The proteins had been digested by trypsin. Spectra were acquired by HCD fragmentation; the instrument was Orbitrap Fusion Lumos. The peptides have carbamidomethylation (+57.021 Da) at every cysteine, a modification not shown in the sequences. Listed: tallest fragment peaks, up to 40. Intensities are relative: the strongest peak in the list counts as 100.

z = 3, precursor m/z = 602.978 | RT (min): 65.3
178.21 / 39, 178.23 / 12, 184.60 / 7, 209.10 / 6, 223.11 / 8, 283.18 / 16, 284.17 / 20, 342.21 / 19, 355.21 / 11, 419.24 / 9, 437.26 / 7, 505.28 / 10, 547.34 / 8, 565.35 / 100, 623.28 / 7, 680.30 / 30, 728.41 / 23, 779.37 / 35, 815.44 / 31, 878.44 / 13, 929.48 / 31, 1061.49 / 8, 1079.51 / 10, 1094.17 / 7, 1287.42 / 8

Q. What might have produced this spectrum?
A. [Gln->pyro-Glu]-QYYK[GG]VVNSYPLAHK
Reliability: 99%

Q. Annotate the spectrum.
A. y2 = 284.17, y3 = 355.21, y5 = 565.35, y5 2+ = 283.18, y6 = 728.41, y7 = 815.44, y8 = 929.48, b4 = 680.30, b5 = 779.37, b6 = 878.44, b8 = 1079.51, AH internal = 209.10, K[GG]V internal = 342.21, PLAH internal = 419.24, YK[GG]V internal = 505.28

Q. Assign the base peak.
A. m/z 565.35, ion y5, the last 5 residues (PLAHK), charge 1+.

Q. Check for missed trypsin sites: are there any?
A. No.

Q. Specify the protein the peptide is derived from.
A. Probable ATP-dependent RNA helicase DDX20 (DDX20, Q9UHI6), residues 278 to 291.